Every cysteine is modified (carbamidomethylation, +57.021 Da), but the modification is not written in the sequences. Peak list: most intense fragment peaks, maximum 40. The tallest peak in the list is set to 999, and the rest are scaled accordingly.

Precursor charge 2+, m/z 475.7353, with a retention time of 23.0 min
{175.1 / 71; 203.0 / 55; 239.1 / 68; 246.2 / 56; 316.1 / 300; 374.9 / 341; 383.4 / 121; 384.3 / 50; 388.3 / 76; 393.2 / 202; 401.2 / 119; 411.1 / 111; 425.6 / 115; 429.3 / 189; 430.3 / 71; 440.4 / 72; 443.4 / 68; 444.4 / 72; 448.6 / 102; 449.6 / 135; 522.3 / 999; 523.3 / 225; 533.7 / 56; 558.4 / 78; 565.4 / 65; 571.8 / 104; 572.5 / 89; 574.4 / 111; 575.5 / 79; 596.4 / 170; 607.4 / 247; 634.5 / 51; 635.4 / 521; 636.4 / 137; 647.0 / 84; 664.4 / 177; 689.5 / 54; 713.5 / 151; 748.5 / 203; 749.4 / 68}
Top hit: SDLLEM(ox)AR (99%)
Modified residues: oxidation on M6
Theoretical neutral mass: 949.4539 Da
Error: +2.3 ppm
Backbone bonds with an ion: 5 of 7
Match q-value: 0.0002
From protein: Nuclear factor related to kappa-B-binding protein (NFRKB, Q6P4R8)
Organism: Homo sapiens
Measured neutral mass: 949.456 Da
Order taken from the database: S1-D2, A7-R8
Peak identities: 203.0 (b2), 246.2 (y2), 316.1 (b3), 374.9 (y6++), 393.2 (y3), 429.3 (b4), 430.3 (b4 M+1), 522.3 (y4), 523.3 (y4 M+1), 558.4 (b5), 635.4 (y5), 636.4 (y5 M+1), 748.5 (y6), 749.4 (y6 M+1)

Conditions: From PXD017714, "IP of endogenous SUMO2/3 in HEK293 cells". Sample origin: Homo sapiens. Sample conditions: strain: HEK293 Flp-In T-REx; material: cells; genotype: tetracycline-inducible BirA*-glucocorticoid receptor (wild type GR); treatment: vehicle (ethanol); time: 2 h; temperature: 37 °C (no heat shock); extract: SUMO2/3 immunoprecipitation. The digest was prepared with trypsin. Which instrument and fragmentation? LTQ Orbitrap Elite and CID. Expect fragment mass errors of up to 0.5 m/z.